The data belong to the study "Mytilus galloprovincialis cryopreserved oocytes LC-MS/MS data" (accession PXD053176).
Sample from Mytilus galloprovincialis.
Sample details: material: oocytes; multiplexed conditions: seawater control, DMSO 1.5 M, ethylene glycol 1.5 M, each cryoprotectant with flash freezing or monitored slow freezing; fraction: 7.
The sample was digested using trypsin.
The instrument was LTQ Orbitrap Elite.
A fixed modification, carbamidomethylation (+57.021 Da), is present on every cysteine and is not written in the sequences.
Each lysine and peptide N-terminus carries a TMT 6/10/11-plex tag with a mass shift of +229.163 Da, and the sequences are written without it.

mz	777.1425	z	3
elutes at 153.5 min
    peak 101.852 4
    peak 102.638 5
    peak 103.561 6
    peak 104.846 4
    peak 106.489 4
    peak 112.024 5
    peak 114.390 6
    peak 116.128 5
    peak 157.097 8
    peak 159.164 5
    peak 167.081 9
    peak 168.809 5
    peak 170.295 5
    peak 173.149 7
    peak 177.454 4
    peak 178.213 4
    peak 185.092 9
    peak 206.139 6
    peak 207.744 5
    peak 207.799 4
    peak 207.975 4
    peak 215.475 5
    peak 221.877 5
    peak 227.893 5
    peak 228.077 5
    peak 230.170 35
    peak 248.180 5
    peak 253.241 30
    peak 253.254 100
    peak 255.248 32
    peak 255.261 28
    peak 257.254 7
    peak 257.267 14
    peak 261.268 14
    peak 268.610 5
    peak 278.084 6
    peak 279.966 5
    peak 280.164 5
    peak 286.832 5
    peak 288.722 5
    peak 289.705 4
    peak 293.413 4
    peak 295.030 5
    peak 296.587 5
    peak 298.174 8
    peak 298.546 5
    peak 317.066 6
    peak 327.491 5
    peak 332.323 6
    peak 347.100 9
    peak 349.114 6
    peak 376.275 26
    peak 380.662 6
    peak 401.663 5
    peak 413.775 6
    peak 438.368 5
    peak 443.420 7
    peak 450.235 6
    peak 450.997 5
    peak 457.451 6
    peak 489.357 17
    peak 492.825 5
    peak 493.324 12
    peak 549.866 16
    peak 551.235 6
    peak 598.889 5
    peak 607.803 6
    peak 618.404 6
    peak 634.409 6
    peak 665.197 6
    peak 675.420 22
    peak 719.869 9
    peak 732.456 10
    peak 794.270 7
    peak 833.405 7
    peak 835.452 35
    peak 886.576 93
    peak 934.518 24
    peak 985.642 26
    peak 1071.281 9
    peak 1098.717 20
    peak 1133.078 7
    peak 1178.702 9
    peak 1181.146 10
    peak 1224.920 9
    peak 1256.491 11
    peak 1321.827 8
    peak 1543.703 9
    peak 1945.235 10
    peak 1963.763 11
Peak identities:
b4	886.576
y5	835.452
cleaved tag	230.170
y1	376.275
b5	985.642
y6	934.518
y4	675.420
b6	1098.717
y2	489.357
b6++	549.866
b5++	493.324
internal-CGE	347.100
internal-LPS	298.174
y3	618.404
internal-LPS-H2O	280.164
Potential peptides:
  KALDVLPSLVCGELK [near certain]
Mods: only the fixed ones; Formula: C97[13C]12H188N21[15N]3O28S; Calculated mass: 2328.4059 Da; Matched intensity: 36%; Species: Mytilus galloprovincialis; Neutral mass: 2328.406 Da; Residues whose order the peaks leave open: K1-D4, P7-L9